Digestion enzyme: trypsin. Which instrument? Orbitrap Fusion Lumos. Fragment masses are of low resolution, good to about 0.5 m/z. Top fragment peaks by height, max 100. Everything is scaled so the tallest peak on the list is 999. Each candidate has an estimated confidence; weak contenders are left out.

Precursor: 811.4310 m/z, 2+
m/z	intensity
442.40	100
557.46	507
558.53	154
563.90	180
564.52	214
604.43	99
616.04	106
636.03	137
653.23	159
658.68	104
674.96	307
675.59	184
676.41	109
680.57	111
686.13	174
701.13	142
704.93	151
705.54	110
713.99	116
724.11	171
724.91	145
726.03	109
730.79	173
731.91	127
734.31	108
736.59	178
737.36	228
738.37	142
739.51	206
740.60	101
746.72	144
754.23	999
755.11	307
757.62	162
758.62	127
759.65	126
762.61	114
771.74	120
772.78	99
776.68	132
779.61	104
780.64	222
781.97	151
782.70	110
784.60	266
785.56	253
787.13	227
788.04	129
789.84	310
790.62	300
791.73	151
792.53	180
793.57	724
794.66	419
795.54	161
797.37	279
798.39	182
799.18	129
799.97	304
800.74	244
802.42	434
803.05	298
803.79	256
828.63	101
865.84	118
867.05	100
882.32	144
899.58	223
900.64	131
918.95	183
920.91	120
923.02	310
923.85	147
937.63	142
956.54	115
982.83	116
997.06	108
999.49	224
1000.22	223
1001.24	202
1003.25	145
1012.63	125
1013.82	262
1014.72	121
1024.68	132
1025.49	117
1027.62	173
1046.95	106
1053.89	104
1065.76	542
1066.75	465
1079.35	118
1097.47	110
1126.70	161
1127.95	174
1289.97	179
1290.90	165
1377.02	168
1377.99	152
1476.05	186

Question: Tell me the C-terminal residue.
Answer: The residue is lysine (K).

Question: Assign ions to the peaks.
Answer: {"1065.76": "y10", "754.23": "y14^2", "442.40": "b4", "557.46": "b5 +D", "757.62": "b7 +SI", "828.63": "b8 +A", "899.58": "b9 +A", "1126.70": "b11 +NL", "705.54": "y6-H2O", "739.51": "b7-H2O", "802.42": "p-H2O^2", "558.53": "b5 iso1", "740.60": "b7-H2O iso1", "900.64": "b9 iso1", "1066.75": "y10 iso1"}

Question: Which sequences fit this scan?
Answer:
* DRVADSIAANLYSVK - 0.99

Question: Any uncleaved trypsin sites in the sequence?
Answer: 1: after R2.

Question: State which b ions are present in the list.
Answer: b4, b5, b7, b8, b9 and b11.

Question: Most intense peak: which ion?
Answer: m/z 754.23 is labelled y14^2, which refers to the last 14 residues (RVADSIAANLYSVK), charge 2+.

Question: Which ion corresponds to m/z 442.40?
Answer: m/z 442.40 is due to b4, that is, the first 4 residues (DRVA), charge 1+.